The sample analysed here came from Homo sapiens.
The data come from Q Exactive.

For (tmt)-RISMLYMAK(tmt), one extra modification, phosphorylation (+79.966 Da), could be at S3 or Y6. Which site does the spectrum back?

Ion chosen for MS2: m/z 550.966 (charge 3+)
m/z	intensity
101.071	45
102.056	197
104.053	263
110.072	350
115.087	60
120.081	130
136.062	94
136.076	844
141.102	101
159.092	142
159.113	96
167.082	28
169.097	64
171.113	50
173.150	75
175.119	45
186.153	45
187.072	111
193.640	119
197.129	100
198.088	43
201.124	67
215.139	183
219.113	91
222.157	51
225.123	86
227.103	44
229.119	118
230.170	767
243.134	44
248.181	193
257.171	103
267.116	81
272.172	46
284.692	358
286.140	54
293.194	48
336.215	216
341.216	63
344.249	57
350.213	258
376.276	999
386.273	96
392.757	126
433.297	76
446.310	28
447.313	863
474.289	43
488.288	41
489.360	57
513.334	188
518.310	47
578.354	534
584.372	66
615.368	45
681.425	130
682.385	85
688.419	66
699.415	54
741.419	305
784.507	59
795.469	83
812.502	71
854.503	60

The ions y4 at 741.419 and y5 at 854.503 fit S3 and not Y6. So it is S3: (tmt)-RIS(ph)MLYMAK(tmt).

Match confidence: very high
Fragment annotation: M immonium at 104.05 | Y immonium at 136.08 | b1(2+) at 193.64 | tag ion at 230.17 | b3-H3PO4(2+) at 284.69 | b4-H3PO4(2+) at 350.21 | y1 at 376.28 | b1 at 386.27 | y2 at 447.31 | b6-H3PO4(2+) at 488.29 | precursor-H3PO4(3+) at 518.31 | y3 at 578.35 | b4-H3PO4 at 699.42 | y4 at 741.42 | b5-H3PO4 at 812.50 | y5 at 854.50